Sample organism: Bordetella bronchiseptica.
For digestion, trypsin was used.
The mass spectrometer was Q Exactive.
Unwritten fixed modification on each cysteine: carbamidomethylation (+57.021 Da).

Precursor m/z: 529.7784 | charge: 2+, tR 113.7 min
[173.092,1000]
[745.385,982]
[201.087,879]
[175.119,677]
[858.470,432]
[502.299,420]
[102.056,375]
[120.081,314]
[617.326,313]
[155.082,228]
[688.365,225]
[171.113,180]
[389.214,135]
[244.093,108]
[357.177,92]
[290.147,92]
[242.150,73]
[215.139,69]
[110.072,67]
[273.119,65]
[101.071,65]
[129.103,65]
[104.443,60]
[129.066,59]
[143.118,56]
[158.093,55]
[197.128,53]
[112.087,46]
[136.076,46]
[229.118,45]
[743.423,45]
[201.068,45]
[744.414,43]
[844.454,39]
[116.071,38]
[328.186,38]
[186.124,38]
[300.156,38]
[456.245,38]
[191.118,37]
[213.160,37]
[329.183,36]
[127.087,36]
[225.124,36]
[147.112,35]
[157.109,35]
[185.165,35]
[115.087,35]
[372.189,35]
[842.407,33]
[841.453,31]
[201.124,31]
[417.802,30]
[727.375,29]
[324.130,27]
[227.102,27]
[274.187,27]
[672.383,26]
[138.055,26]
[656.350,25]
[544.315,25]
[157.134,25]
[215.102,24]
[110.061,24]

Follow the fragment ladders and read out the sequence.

Precursor m/z 529.7784, charge 2+, neutral mass 1057.542 Da.

In the y series, reading runs from the C-terminus and begins at water plus a proton (19.018):
y1 175.119: +156.101 = R
y2 290.147: +115.028 = D
y3 389.214: +99.067 = V
y4 502.299: +113.085 = L/I
y5 617.326: +115.027 = D
y6 688.365: +71.039 = A
y7 745.385: +57.020 = G
y8 858.470: +113.085 = L/I
From the last y ion to the whole peptide (MH+): 200.08 = a gap that fits A + E (order open)

These steps get as far as <gap 200.08>LGADLVDR, leaving the gaps open. Any L could be I.

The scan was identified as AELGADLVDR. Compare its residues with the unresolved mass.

200.08: AE, 200.080 by calculation
Whole peptide: calculated 1057.540 Da, measured 1057.542.

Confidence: 99%
Marked peaks:
y(1)+ 175.119
y(2)+ 290.147
y(3)+ 389.214
y(4)+ 502.299
y(5)+ 617.326
y(6)+ 688.365
y(7)+ 745.385
y(8)+ 858.470
b(2)+ 201.087
y(1)-H2O+ 157.109
y(1)-NH3+ 158.093
y(2)-NH3+ 273.119
y(3)-NH3+ 372.189
y(7)-H2O+ 727.375
a(2)+ 173.092
GA-CO internal 101.071
GA internal 129.066
LG-CO internal 143.118
LG internal 171.113
LV-CO internal 185.165
DL-CO internal 201.124
LV internal 213.160
VD internal 215.102
DL internal 229.118
LGA internal 242.150
GAD internal 244.093
ELG internal 300.156
DLV internal 328.186
LGAD internal 357.177
E immonium 102.056
R-NH3 immonium 112.087